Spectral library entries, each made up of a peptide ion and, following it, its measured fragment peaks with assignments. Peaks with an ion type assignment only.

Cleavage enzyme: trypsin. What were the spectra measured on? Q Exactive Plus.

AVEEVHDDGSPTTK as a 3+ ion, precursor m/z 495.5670
{110.072, 14} [imm H]
{129.103, 9} [y1-H2O]
{130.087, 5} [y1-NH3]
{143.118, 100} [a2]
{147.113, 9} [y1]
{171.113, 23} [b2]
{201.124, 4} [internal-VE-CO]
{229.119, 4} [internal-VE]
{230.150, 3} [y2-H2O]
{231.099, 3} [internal-EE-CO]
{237.136, 4} [internal-VH]
{241.082, 3} [internal-EE-H2O]
{248.161, 10} [y2]
{253.093, 3} [internal-HD]
{259.093, 11} [internal-EE]
{282.146, 1} [b3-H2O]
{300.157, 1} [b3]
{340.153, 1} [internal-VEE-H2O]
{349.207, 2} [y3]
{358.162, 3} [internal-VEE]
{366.179, 1} [internal-EVH]
{368.121, 2} [internal-HDD]
{428.250, 3} [y4-H2O]
{446.262, 11} [y4]
{470.211, 4} [y9-H2O++]
{479.219, 39} [y9++]
{519.747, 2} [y10-H2O++]
{528.753, 17} [y10++]
{533.293, 2} [y5]
{584.269, 8} [y11-H2O++]
{590.316, 8} [y6]
{593.277, 6} [y11++]
{648.791, 43} [y12-H2O++]
{657.796, 48} [y12++]
{705.345, 9} [y7]
{802.360, 2} [y8-H2O]
{820.370, 22} [y8]
{939.412, 2} [y9-H2O]
{957.429, 14} [y9]
{1056.498, 3} [y10]
Probability correct: 99%

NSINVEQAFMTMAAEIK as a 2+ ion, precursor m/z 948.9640
{147.112, 16} [y1]
{173.128, 18} [internal-SI-CO]
{174.087, 21} [a2]
{184.071, 11} [b2-H2O]
{186.123, 19} [internal-NV-CO]
{201.123, 36} [internal-SI]
{202.082, 57} [b2]
{214.118, 24} [internal-NV]
{228.135, 19} [internal-IN]
{260.197, 18} [y2]
{297.156, 52} [b3-H2O]
{298.139, 12} [b3-NH3]
{315.166, 69} [b3]
{371.229, 10} [y3-H2O]
{389.238, 11} [y3]
{412.180, 19} [b4-NH3]
{429.207, 43} [b4]
{460.275, 21} [y4]
{510.265, 11} [b5-H2O]
{511.250, 17} [b5-NH3]
{528.277, 40} [b5]
{531.312, 30} [y5]
{640.295, 10} [b6-NH3]
{662.354, 21} [y6]
{763.404, 35} [y7]
{894.439, 38} [y8]
{1041.507, 64} [y9]
{1112.549, 53} [y10]
{1223.576, 16} [y11-NH3]
{1240.601, 53} [y11]
{1351.635, 10} [y12-H2O]
{1352.633, 13} [y12-NH3]
{1369.649, 100} [y12]
{1468.719, 29} [y13]
Probability correct: 99%